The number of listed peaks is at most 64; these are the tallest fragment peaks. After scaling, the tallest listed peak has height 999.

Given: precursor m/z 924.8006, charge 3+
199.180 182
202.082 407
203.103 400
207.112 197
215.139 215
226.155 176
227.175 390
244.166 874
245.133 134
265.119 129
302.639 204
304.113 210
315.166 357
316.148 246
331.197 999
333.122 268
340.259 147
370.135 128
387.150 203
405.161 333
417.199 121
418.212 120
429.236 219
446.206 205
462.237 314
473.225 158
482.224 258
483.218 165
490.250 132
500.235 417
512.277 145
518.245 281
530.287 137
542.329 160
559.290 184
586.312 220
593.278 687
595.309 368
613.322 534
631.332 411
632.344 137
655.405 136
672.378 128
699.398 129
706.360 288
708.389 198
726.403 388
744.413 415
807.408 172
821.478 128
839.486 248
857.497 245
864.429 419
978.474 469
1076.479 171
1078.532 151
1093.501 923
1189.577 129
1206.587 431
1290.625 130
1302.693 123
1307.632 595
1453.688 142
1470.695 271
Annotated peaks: 199.18 [int LL-CO]; 202.08 [int SN]; 203.10 [b2]; 215.14 [int TL]; 226.16 [y2-H2O]; 227.18 [int LL]; 244.17 [y2]; 245.13 [int LM]; 265.12 [int YT]; 304.11 [int TSD]; 315.17 [int SNL]; 316.15 [int SDL]; 331.20 [y3]; 333.12 [int MSN]; 340.26 [int LLL]; 387.15 [b4-H2O]; 405.16 [b4]; 417.20 [int TSDL]; 429.24 [int SDLL]; 446.21 [int LMSN]; 462.24 [y4]; 490.25 [a5]; 500.24 [b5-H2O]; 518.25 [b5]; 593.28 [y5]; 613.32 [b6-H2O]; 631.33 [b6]; 706.36 [y6]; 726.40 [b7-H2O]; 744.41 [b7]; 807.41 [y7]; 839.49 [b8-H2O]; 857.50 [b8]; 864.43 [y8]; 978.47 [y9]; 1076.48 [y10-NH3]; 1093.50 [y10]; 1206.59 [y11]; 1302.69 [b12]; 1307.63 [y12]; 1470.70 [y13]
Likeliest peptide: TTSDLLLLMSNLYTLDNGTIMMSPK
Conf.: almost certain, 99%
Modified residues: none | Calculated mass: 2771.3795 Da | Mass error: +0.2 ppm | Share of listed intensity explained: 79% | Protein's organism: Echinococcus multilocularis | Measured neutral mass: 2771.380 Da

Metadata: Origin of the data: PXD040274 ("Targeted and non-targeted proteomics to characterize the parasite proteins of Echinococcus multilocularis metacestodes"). Species sampled: Echinococcus multilocularis. Experimental condition: material: metacestode vesicle tissue; method: nanoLC C18, Q Exactive, data-dependent label-free. Cleaved with trypsin. Fragmentation | HCD.